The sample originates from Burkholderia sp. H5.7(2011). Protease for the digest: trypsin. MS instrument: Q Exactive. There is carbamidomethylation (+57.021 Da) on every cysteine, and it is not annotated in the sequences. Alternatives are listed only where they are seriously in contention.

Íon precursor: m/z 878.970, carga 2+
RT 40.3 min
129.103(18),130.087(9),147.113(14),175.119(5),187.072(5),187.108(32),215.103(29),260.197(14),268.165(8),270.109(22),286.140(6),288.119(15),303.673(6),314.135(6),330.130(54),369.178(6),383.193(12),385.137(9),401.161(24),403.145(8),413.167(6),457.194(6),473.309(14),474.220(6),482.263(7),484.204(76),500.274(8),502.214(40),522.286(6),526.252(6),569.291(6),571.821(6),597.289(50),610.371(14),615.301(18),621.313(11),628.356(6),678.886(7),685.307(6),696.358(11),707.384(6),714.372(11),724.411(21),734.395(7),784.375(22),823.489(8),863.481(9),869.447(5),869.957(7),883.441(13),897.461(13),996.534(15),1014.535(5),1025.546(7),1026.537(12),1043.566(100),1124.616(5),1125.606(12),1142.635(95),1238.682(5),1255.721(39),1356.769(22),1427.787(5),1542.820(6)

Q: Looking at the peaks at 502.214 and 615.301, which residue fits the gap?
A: Peak-to-peak difference 113.087; matches leucine or isoleucine (L/I), residue mass 113.084.

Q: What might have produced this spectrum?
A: DVDATIVYGVNHNVLK
Match confidence: secure
Next best: none found

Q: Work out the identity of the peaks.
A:
- y9, 1043.566
- y10, 1142.635
- b5-H2O, 484.204
- b3, 330.130
- b6-H2O, 597.289
- b5, 502.214
- y11, 1255.721
- a2, 187.108
- b2, 215.103
- int DAT-H2O, 270.109
- y12, 1356.769
- y6, 724.411
- b6, 615.301
- y1-H2O, 129.103
- int DAT, 288.119
- y5, 610.371
- y1, 147.113
- y4, 473.309
- y2, 260.197
- y10-NH3, 1125.606
- y9-NH3, 1026.537
- b7, 714.372
- b7-H2O, 696.358
- y8-NH3, 863.481
- y1-NH3, 130.087
- precursor-H2O 2+, 869.957
- y12 2+, 678.886
- a5, 474.220
- y9 2+, 522.286
- y14, 1542.820
- y10 2+, 571.821
- y6-NH3, 707.384
- int VDA, 286.140
- y11-NH3, 1238.682
- int DA, 187.072

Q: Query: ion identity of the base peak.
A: It is y9 at m/z 1043.566: the last 9 residues (YGVNHNVLK), charge 1+.

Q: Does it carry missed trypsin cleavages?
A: None present.

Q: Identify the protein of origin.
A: Glyceraldehyde-3-phosphate dehydrogenase (gapA, A0A0J5WG59, Burkholderia cepacia), residues 129 to 144; number of other genes with the same peptide: 2.